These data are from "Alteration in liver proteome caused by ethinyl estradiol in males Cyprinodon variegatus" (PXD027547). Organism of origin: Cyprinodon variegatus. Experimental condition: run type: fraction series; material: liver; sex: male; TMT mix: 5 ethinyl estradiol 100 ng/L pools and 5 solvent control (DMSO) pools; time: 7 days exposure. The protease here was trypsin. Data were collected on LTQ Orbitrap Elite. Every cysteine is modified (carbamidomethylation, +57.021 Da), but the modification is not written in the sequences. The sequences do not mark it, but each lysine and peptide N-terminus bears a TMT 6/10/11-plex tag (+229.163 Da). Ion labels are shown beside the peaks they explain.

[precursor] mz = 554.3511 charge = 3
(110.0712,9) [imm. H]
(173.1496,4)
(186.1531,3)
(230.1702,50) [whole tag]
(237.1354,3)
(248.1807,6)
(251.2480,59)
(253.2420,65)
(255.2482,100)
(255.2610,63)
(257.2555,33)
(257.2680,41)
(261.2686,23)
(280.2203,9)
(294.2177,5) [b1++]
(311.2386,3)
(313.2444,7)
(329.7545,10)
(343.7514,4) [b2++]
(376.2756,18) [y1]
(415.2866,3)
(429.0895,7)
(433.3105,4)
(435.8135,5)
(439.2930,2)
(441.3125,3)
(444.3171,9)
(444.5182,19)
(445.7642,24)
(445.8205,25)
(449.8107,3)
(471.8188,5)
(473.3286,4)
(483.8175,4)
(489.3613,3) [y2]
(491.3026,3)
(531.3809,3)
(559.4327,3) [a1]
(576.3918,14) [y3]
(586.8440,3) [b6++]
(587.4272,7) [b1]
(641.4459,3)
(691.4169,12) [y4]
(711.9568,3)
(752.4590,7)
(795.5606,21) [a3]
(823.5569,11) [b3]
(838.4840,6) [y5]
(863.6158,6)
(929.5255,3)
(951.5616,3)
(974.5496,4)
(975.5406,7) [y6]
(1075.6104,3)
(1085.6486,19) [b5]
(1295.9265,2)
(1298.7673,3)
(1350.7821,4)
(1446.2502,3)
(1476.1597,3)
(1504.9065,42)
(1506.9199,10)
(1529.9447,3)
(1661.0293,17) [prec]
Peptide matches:
- KVHFDSIK (0.99)
Molecular formula: C69[13C]12H132N15[15N]3O18
Calculated mass: 1660.0281 Da
Precursor error: +2.0 ppm
Intensity explained: 24%
Cleavages seen: 7 of 7